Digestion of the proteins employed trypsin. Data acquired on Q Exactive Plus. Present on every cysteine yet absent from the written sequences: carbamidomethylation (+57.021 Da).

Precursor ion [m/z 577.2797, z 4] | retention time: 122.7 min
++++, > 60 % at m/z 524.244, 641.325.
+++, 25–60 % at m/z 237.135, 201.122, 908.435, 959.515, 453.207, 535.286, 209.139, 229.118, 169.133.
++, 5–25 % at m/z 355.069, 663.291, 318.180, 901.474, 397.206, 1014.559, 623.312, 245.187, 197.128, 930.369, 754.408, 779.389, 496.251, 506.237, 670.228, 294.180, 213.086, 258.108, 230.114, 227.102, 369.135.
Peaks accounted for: a2 (209.139), int EQ-CO (230.114), b2 (237.135), int EQ (258.108), y3 (397.206), b4 (453.207), a5 (496.251), b5-H2O (506.237), b5 (524.244), b6 (623.312), y5 (641.325), y6 (754.408), y7 (901.474), y8 (1014.559)
Peptide: HVSEAVCDEQHLFLPFSYK
Est. probability: 99%
Modified residues: only the fixed ones; Formula: C105H152N26O31S; Calculated monoisotopic mass: 2305.0838 Da; Intensity explained: 53%; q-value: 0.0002; Measured neutral mass: 2305.090 Da